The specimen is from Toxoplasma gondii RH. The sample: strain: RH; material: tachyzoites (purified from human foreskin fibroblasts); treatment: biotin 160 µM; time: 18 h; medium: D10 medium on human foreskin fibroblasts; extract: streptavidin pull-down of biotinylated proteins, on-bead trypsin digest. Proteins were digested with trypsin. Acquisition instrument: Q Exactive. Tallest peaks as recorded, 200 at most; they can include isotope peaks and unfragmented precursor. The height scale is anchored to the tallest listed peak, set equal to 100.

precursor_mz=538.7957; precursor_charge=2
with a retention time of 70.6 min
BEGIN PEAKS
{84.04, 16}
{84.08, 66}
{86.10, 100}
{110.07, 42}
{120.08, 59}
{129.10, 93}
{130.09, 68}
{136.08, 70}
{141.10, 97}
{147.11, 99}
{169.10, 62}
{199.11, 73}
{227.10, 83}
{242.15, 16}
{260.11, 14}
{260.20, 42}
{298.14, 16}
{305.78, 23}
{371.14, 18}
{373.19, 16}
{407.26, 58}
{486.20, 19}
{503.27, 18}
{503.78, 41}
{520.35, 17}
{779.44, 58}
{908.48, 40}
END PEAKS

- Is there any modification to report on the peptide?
  Modifications to report: none.

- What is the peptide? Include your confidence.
  APEMQIFLK
Probability correct: 99%
Other possibilities: n/a

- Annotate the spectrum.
  y1 +K = 147.11, y2 +L = 260.20, y3 +F = 407.26, y4 +I = 520.35, y6 +MQ = 779.44, y7 +E = 908.48, y8++ +P = 503.27, b2 +AP = 169.10, b3 +E = 298.14, y1-H2O = 129.10, y1-NH3 = 130.09, a2 = 141.10, internal PE-CO = 199.11, internal PE = 227.10, internal QI = 242.15, internal MQ = 260.11, internal MQI = 373.19, internal PEMQ = 486.20, immonium E-H2O = 84.04, immonium K-NH3 = 84.08, immonium L/I = 86.10, immonium F = 120.08

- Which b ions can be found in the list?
  b2 and b3.

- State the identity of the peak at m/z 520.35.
  That's y4 at m/z 520.35, in other words the last 4 residues (IFLK), charge 1+.